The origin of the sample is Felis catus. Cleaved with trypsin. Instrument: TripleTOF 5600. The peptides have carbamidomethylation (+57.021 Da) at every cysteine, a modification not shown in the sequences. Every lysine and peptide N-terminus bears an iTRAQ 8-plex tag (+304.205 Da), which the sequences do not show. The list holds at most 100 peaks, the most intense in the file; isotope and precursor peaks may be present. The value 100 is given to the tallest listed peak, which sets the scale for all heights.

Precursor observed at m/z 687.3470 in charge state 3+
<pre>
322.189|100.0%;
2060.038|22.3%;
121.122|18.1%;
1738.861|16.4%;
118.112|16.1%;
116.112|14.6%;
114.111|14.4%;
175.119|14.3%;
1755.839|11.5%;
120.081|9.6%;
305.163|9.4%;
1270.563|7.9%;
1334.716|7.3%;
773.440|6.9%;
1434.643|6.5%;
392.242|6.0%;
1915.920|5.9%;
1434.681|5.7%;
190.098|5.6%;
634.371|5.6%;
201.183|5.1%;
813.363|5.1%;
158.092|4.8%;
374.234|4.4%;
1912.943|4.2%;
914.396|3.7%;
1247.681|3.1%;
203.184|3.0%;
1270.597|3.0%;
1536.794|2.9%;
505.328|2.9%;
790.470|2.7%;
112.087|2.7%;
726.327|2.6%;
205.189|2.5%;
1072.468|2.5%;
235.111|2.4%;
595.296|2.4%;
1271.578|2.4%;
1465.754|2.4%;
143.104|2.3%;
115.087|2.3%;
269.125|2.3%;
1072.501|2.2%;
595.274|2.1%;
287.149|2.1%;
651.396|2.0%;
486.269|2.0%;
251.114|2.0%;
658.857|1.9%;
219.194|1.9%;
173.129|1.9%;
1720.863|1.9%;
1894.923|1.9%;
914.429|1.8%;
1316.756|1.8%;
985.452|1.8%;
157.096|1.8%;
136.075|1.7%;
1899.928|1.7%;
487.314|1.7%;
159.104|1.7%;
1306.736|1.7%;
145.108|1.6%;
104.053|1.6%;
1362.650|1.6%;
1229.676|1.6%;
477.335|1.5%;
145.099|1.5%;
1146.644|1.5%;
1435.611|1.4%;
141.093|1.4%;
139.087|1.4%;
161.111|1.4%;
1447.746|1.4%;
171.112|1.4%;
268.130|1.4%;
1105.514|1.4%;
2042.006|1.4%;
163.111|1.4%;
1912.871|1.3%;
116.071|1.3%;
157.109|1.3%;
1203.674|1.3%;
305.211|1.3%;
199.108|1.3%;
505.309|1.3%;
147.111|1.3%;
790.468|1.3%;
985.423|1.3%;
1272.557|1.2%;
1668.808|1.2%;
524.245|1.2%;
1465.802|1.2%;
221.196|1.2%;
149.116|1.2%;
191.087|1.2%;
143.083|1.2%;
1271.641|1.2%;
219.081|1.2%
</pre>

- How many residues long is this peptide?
  Number of residues: 16.

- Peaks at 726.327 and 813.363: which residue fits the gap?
  Spacing 87.036 -> serine (S), residue mass 87.032.

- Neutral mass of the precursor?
  Neutral mass: 2059.019 Da; formula: (m/z − 1.00728) × 3.

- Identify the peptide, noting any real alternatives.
  SLERPTSATSMASDFR
Certainty: very high

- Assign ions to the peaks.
  y2 (322.19), prec (2060.04), tag reporter (121.12), b14 (1738.86), tag reporter (118.11), tag reporter (116.11), tag reporter (114.11), y1 (175.12), y2-NH3 (305.16), y12 (1270.56), b10 (1334.72), b4-NH3 (773.44), b1 (392.24), b3 (634.37), y7 (813.36), y1-NH3 (158.09), y8 (914.40), b9 (1247.68), b12 (1536.79), b2 (505.33), b4 (790.47), R-NH3 immonium (112.09), y6 (726.33), y10 (1072.47), b11 (1465.75), y5 (595.27), b6-NH3²⁺ (486.27), b10-H2O²⁺ (658.86), b14-H2O (1720.86), y9 (985.45), b2-H2O (487.31), M immonium (104.05), b9-H2O (1229.68), a2 (477.34), b8 (1146.64), b11-H2O (1447.75), PT-CO internal (171.11), y1-H2O (157.11), whole tag (305.21), PT internal (199.11), y15 (1668.81), y4 (524.25), SM internal (219.08)

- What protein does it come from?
  Sorbin and SH3 domain containing 2 (SORBS2, A0ABI7X4B2), residues 642 to 657.